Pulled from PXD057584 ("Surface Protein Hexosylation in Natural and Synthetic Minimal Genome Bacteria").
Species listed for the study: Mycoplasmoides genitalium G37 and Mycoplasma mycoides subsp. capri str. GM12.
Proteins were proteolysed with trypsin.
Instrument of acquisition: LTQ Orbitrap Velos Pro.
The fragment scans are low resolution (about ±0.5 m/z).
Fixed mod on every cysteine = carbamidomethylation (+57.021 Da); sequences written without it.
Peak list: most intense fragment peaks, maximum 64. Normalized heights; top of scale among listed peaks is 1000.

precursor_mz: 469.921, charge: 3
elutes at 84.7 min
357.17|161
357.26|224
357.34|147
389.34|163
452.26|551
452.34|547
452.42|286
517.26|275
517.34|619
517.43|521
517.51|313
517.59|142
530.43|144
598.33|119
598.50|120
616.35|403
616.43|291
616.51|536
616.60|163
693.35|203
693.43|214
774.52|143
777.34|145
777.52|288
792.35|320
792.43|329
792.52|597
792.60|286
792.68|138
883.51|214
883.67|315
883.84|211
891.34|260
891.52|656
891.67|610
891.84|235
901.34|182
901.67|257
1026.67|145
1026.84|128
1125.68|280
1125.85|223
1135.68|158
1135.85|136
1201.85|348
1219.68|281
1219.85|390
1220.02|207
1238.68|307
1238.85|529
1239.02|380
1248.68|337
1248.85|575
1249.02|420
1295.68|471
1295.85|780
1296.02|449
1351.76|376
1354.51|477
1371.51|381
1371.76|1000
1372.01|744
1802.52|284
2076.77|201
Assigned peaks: 891.52 (b8+); 517.34 (y4+); 792.52 (b7+); 616.51 (y5+); 1219.85 (y10+); 693.43 (b6+); 389.34 (y3+); 774.52 (b7-H2O+); 598.50 (y5-H2O+)
Assignment: STIDEFVVQTIR, 0.90
Calculated monoisotopic mass: 1406.7405 Da
Explained intensity: 16%
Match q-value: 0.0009
Protein: Asp23 family protein (TS59_0529, A0AAE2EIZ9)
Location: 2-13